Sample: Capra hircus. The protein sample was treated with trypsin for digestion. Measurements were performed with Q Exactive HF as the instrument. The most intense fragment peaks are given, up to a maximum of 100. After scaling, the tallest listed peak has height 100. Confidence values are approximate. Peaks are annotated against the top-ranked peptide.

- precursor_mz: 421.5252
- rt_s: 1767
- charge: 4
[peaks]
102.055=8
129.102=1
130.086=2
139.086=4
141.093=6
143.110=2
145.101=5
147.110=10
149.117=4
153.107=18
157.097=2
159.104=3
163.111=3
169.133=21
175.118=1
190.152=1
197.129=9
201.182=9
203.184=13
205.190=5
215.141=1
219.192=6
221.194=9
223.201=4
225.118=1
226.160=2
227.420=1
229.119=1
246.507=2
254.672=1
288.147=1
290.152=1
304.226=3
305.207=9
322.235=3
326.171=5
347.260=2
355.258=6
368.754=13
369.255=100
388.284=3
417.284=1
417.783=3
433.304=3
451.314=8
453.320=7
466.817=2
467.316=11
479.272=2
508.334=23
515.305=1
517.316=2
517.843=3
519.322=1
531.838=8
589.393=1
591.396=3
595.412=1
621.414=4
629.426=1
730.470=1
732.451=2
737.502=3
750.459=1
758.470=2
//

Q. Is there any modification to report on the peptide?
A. Yes, the peptide carries an iTRAQ 8-plex tag on the N-terminus, an iTRAQ 8-plex tag on K1 and an iTRAQ 8-plex tag on K7.

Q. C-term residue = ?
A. Lysine, i.e. K.

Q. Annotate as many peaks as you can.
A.
369.26	b(1)²⁺
508.33	y(2)
169.13	int PV-CO
467.32	b(3)²⁺
305.21	intact tag
197.13	int PV
531.84	b(4)²⁺
451.31	y(1)
102.06	Imm-E
326.17	int PVE
621.41	y(3)
737.50	b(1)
433.30	y(1)-H2O
417.78	b(2)²⁺
226.16	y(1)²⁺
732.45	y(4)-H2O
750.46	y(4)
254.67	y(2)²⁺

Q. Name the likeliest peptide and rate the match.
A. [+304.2054]-K[+304.2054]PVELGK[+304.2054]
Posterior probability: 0.99
Also possible: none in contention

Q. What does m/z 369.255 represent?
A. m/z: 369.255 | Ion: b(1)²⁺ | Description: the first residue (K), charge 2+

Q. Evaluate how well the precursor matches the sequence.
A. That is an error of -8.4 ppm, since the calculated m/z is 421.5287.

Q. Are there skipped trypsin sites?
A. No, none.